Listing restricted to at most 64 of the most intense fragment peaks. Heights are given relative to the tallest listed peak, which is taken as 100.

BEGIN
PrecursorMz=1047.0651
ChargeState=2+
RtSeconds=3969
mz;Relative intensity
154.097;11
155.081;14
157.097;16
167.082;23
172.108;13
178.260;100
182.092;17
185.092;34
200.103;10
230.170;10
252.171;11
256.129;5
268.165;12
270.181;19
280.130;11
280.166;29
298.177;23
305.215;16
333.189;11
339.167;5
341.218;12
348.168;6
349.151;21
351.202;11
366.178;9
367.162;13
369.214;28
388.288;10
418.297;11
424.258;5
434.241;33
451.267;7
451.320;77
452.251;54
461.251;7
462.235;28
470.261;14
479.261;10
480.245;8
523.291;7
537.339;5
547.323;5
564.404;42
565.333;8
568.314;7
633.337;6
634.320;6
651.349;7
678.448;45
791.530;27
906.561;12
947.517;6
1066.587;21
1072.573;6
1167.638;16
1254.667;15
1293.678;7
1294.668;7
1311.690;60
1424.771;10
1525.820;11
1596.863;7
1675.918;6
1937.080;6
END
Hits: {"QAPSIATIGSTC(+57.02)DLNLK(+304.21)": "very high, 99%"}
PTMs: carbamidomethylation on C12 and a TMTpro tag on K17; Elemental formula: C83[13C]7H154N22[15N]2O30S; Monoisotopic mass: 2092.1159 Da; Error: -0.1 ppm; Bonds covered: 13 of 16; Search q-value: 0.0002; Protein match: Filamin-C (Flnc, Q8VHX6); Location: 2144-2160; Order taken from the database: Q1-A2, P3-I5
Fragment ions: y1 (451.320); y2 (564.404); y3 (678.448); y4 (791.530); y5 (906.561); y6 (1066.587); y7 (1167.638); y8 (1254.667); y9 (1311.690); y10 (1424.771); y11 (1525.820); y12 (1596.863); y15(2+) (947.517); b2 (200.103); b6 (568.314); y9-H2O (1293.678); y9-NH3 (1294.668); b2-H2O (182.092); b3-NH3 (280.130); b4-H2O (366.178); b4-NH3 (367.162); b5-H2O (479.261); b5-NH3 (480.245); b7-H2O (651.349); a2 (172.108); int(PS-CO) (157.097); int(PS-H2O) (167.082); int(PS) (185.092); int(APS) (256.129); int(PSI-H2O) (280.166); int(PSI) (298.177); int(LNL) (341.218); int(APSI) (369.214); int(PSIAT) (470.261); whole tag (305.215)

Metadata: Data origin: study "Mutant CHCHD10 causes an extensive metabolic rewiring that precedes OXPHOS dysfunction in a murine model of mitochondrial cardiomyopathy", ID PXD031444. Derived from Mus musculus. Recorded for this sample: material: heart. The peptides result from digestion with trypsin. The instrument in this experiment was Orbitrap Fusion Lumos; ions were fragmented by HCD.